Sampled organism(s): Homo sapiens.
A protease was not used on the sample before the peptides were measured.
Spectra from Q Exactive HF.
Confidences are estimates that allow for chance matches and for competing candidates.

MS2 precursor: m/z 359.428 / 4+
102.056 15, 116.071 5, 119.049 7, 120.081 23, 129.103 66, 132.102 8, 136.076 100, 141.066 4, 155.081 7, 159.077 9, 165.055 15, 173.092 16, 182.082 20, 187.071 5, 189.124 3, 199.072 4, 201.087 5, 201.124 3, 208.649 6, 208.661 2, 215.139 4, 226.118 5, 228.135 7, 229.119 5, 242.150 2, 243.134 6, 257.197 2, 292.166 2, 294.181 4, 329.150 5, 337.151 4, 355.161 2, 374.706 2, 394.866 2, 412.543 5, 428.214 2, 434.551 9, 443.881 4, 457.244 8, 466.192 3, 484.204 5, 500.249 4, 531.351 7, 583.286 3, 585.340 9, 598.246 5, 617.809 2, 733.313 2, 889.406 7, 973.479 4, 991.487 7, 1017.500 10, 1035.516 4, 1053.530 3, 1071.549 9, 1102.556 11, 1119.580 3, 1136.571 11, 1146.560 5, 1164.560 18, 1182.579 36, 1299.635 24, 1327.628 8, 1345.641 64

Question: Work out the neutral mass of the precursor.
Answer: 1433.683 Da, where the mass equals 4 times (m/z − 1.00728).

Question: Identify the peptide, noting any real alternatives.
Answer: AEDKENYKKFY, near certain

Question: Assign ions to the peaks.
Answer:
Imm-E 102.056
Imm-F 120.081
Imm-Y 136.076
a2 173.092
y1 182.082
b2 201.087
KK internal 257.197
YK internal 292.166
y2 329.150
y5²⁺ 374.706
y3 457.244
y4 585.340
y9²⁺ 617.809
y7-H2O 973.479
y7 991.487
y8-NH3 1102.556
y8 1119.580
y10-H2O 1345.641

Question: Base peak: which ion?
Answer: m/z 136.076 is due to Imm-Y, that is, the immonium ion of tyrosine.